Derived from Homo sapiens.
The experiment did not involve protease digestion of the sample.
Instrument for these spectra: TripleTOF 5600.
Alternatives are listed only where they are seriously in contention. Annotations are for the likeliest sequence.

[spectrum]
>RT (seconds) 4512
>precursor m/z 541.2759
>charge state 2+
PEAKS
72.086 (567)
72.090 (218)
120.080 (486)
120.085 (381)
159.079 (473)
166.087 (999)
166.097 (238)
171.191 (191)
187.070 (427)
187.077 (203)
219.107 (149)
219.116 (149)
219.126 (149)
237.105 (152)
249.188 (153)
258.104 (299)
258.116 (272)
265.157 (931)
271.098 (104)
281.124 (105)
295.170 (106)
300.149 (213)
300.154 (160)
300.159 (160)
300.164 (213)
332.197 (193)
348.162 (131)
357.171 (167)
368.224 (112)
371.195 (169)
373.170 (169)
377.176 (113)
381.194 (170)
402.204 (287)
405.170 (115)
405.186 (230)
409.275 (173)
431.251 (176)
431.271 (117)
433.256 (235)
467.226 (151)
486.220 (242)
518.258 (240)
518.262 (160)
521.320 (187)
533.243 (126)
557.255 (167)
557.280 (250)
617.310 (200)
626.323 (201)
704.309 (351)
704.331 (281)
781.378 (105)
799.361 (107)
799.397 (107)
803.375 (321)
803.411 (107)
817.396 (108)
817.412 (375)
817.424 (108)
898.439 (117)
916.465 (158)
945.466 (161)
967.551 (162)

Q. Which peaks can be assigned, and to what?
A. 166.09 (y1), 265.16 (y2), 187.07 (b2), 300.15 (b3), 357.17 (b4), 486.22 (b5), 557.26 (b6), 704.33 (b7), 817.41 (b8), 916.47 (b9), 799.40 (b8-H2O), 898.44 (b9-H2O), 159.08 (a2), 258.10 (internal-GEA), 332.20 (internal-AFI), 371.20 (internal-LGEA), 405.17 (internal-GEAF), 431.27 (internal-AFIV), 120.08 (Imm-F)

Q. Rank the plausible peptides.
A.
1. GELGEAFIVF (prob. 90%)

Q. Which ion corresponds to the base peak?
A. For m/z 166.087, the assignment is y1: the last residue (F), charge 1+.